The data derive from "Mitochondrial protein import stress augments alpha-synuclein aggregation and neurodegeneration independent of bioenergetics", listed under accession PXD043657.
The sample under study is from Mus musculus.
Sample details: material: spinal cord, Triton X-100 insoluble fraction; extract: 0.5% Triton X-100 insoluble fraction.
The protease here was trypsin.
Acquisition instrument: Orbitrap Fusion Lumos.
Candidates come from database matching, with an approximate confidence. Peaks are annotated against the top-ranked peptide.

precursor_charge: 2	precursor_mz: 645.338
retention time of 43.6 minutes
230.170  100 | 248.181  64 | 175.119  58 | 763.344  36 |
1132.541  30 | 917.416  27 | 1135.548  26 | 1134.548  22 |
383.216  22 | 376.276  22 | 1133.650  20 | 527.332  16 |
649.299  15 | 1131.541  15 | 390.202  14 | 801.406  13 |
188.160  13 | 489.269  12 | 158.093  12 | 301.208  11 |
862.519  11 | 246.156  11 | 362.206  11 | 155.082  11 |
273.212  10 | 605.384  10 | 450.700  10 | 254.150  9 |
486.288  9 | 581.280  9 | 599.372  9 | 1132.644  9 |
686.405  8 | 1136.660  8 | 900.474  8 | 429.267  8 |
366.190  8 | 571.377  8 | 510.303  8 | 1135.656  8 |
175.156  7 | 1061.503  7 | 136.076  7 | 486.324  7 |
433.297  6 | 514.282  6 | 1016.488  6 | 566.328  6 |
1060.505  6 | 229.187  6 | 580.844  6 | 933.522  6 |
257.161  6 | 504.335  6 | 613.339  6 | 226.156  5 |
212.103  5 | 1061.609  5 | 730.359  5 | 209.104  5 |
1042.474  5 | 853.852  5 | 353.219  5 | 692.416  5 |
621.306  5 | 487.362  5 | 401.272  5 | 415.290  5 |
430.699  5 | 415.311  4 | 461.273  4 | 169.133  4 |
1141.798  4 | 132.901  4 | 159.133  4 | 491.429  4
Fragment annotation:
175.119	y1 +R
527.332	y5
801.406	y7 +C[Carbamidomethyl]N
900.474	y8 +V
390.202	b1 +[TMT6plex]-C[Carbamidomethyl]
489.269	b2 +V
649.299	b3 +C[Carbamidomethyl]
763.344	b4 +N
917.416	b6 +PG
1016.488	b7 +V
158.093	y1-NH3
257.161	y2-NH3
510.303	y5-NH3
362.206	a1
461.273	a2
621.306	a3
254.150	internal PGV
353.219	internal PGVV
230.170	intact tag
First choice: [TMT6plex]-C[Carbamidomethyl]VC[Carbamidomethyl]NPGVVR
Est. probability: 99%
Formula: C50[13C]4H93N16[15N]O15S2
Matched intensity: 40%
Backbone bonds with an ion: 7 of 8
Protein match: IQ motif and SEC7 domain-containing protein 1 (Iqsec1, Q8R0S2)
Measured neutral mass: 1288.661 Da
Termini: one end was not made by the enzyme